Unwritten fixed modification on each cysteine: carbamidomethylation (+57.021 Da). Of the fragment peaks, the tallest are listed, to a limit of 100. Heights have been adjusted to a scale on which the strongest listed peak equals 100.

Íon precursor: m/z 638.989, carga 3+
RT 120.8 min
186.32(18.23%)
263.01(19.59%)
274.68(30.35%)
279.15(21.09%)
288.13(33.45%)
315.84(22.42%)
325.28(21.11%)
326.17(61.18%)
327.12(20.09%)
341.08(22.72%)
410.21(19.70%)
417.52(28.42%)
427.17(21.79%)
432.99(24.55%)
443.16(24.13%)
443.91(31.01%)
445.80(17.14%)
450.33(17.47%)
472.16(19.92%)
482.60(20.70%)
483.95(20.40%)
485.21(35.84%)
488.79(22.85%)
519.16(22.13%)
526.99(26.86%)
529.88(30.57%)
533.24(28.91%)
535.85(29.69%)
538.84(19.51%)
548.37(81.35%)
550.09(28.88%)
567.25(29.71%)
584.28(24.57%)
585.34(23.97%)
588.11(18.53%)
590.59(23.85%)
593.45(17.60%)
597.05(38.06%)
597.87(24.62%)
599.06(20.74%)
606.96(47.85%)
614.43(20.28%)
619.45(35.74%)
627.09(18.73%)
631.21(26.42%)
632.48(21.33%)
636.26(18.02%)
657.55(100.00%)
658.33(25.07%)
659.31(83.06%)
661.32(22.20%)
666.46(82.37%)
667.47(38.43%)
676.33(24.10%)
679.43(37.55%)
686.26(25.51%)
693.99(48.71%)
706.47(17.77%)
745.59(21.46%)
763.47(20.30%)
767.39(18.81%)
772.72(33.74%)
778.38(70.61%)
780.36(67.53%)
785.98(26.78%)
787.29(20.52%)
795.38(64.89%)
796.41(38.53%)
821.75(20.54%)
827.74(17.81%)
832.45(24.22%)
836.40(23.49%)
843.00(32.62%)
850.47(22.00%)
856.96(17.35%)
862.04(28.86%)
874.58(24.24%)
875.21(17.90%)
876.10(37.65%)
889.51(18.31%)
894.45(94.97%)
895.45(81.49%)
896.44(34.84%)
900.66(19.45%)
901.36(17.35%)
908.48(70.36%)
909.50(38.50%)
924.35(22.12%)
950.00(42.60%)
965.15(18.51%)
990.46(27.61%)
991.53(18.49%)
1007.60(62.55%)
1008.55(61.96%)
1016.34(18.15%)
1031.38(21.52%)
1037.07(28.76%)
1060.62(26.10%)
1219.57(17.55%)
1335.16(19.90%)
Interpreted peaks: y2 +LR at 288.13, y4 +ME at 548.37, y4^2 at 274.68, y5 +M at 679.43, y6 +T at 780.36, y7 +N at 894.45, y8 +L at 1007.60, y11^2 +PNL at 666.46, y13^2 +NV at 772.72, b6 at 485.21, b7 +V at 584.28, b9 +PN at 795.38, b10 +L at 908.48, y5-H2O at 661.32, y8-NH3 at 990.46, b7-NH3 at 567.25, b10-H2O^2 at 445.80, b17-H2O^2 at 862.04, b9 isotope at 796.41, b10 isotope at 909.50, y8-NH3 isotope at 991.53
Top hit: GGGQANVPNLLNTMMELR
Certainty: confident
PTMs: none; Elemental formula: C79H135N25O26S2; Matched intensity: 30%; Backbone bonds with an ion: 10 of 17; Species: Homo sapiens; Precursor neutral mass: 1913.945 Da; Order not fixed by the main ion series: G1-A5, P8-N9, M15-E16, L17-R18

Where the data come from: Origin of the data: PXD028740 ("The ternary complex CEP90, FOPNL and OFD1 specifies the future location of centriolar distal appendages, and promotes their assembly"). This sample is of Homo sapiens origin. Sample details: strain: HEK293 Flp-In T-REx; material: centrosome-nucleus complexes; extract: streptavidin pull-down (BioID). Protease: trypsin. Measured on Orbitrap Fusion (CID). Fragment tolerance: 0.5 m/z.